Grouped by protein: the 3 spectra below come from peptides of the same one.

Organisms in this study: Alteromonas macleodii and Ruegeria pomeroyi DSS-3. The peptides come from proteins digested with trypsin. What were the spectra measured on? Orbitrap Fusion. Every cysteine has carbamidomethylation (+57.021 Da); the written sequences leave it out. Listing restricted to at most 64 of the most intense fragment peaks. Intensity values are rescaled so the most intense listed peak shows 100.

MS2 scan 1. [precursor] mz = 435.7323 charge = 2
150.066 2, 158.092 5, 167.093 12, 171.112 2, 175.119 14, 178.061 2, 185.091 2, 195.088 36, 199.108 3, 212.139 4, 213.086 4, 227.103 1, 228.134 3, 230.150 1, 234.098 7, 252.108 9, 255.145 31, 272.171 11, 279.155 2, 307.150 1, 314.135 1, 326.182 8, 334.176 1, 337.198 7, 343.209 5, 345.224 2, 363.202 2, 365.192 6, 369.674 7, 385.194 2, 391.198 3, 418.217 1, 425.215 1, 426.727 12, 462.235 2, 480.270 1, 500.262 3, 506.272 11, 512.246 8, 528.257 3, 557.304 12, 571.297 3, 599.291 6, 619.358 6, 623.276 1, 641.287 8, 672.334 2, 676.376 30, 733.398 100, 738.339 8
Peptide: HGGLYAPR
Probability correct: 99%
Could also be: none
Assigned peaks: y1-NH3 at 158.092, a2 at 167.093, internal-GL at 171.112, y1 at 175.119, b2 at 195.088, internal-GGL at 228.134, b3-H2O at 234.098, b3 at 252.108, y2-NH3 at 255.145, y2 at 272.171, y3-NH3 at 326.182, internal-GLY at 334.176, a4 at 337.198, y3 at 343.209, b4 at 365.192, internal-GGLY at 391.198, p-H2O++ at 426.727, a5 at 500.262, y4 at 506.272, b5 at 528.257, a6 at 571.297, b6 at 599.291, y5 at 619.358, y6 at 676.376, y7 at 733.398
Likely co-fragmented peptide: MPESYSR [z=2] - y3 at 425.215, y4 at 512.246, y5 at 641.287, y6 at 738.339

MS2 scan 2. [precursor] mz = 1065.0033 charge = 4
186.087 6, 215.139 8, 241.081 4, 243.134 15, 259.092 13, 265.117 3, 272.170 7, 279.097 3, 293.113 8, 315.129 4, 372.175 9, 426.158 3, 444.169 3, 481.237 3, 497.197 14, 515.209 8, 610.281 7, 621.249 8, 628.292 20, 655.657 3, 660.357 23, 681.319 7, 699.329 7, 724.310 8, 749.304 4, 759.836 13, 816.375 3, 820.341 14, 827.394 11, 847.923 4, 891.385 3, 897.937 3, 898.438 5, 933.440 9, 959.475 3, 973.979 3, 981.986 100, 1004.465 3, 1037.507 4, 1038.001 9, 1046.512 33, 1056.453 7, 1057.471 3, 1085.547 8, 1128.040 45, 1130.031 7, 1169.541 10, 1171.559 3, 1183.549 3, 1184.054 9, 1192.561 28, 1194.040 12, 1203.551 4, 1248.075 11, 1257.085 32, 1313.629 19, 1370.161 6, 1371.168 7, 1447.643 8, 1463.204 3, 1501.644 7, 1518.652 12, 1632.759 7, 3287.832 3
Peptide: EEGQALAQGGDLYDALLEEYEPATSAAQIAETFDTMRPR
Probability correct: 99%
Could also be: none
Assigned peaks: internal-GQ at 186.087, internal-LE-CO at 215.139, b2-H2O at 241.081, internal-LE at 243.134, b2 at 259.092, internal-EY-CO at 265.117, y2 at 272.170, internal-YD at 279.097, internal-EY at 293.113, internal-EGQ at 315.129, internal-LEE at 372.175, b4-H2O at 426.158, b4 at 444.169, b5-H2O at 497.197, b5 at 515.209, b6-H2O at 610.281, b6 at 628.292, y5 at 660.357, b7-H2O at 681.319, b7 at 699.329, b8 at 827.394, y16++ at 897.937, y16++ isotope at 898.438, y18++ at 981.986, y19-H2O++ at 1037.507, y19-NH3++ at 1038.001, y19++ at 1046.512, b11 at 1056.453, y20++ at 1128.040, b12 at 1169.541, y21-H2O++ at 1183.549, y21-NH3++ at 1184.054, y21++ at 1192.561, y22-H2O++ at 1248.075, y22++ at 1257.085, y23++ at 1313.629, y24++ at 1370.161, b14 at 1447.643, y26++ at 1463.204, b15-NH3 at 1501.644, b15 at 1518.652

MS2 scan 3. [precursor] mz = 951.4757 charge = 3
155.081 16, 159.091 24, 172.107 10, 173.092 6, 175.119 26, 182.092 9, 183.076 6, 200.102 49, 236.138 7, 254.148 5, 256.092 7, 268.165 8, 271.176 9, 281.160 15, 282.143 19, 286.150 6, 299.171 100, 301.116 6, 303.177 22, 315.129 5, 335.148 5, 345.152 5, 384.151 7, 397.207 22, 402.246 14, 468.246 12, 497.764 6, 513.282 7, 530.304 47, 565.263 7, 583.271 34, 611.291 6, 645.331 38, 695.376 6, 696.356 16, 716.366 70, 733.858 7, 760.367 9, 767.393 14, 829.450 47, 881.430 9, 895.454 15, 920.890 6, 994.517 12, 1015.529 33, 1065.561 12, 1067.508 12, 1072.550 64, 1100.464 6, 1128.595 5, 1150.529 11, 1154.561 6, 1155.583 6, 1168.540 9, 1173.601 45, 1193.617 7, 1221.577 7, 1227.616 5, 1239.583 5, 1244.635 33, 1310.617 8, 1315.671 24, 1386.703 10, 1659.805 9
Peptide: QAVPGLEADLAQGDTAAATGWLADQVQR
Probability correct: 99%
Could also be: none
Assigned peaks: internal-PG at 155.081, immonium W at 159.091, a2 at 172.107, internal-TA at 173.092, y1 at 175.119, b2-H2O at 182.092, b2-NH3 at 183.076, b2 at 200.102, internal-VPG at 254.148, internal-AVP at 268.165, a3 at 271.176, b3-H2O at 281.160, b3-NH3 at 282.143, y2-NH3 at 286.150, b3 at 299.171, internal-QGD at 301.116, y2 at 303.177, internal-ADQ at 315.129, internal-TGW at 345.152, internal-PGLE at 397.207, y3 at 402.246, internal-PGLEA at 468.246, y4-NH3 at 513.282, y4 at 530.304, internal-PGLEAD at 583.271, y5 at 645.331, b7 at 695.376, y6 at 716.366, y7 at 829.450, b9 at 881.430, b10 at 994.517, y8 at 1015.529, b11 at 1065.561, y9 at 1072.550, y10-H2O at 1155.583, y10 at 1173.601, b12 at 1193.617, y11-NH3 at 1227.616, y11 at 1244.635, y12 at 1315.671, y13 at 1386.703, y16 at 1659.805

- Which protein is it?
  Metal-dependent carboxypeptidase (SPO2053, Q5LRS2, Ruegeria pomeroyi).

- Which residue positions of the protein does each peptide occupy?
  EEGQALAQGGDLYDALLEEYEPATSAAQIAETFDTMRPR (135-173), QAVPGLEADLAQGDTAAATGWLADQVQR (424-451), HGGLYAPR (452-459).

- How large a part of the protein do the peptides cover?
  Coverage = 75/489 residues = 15%.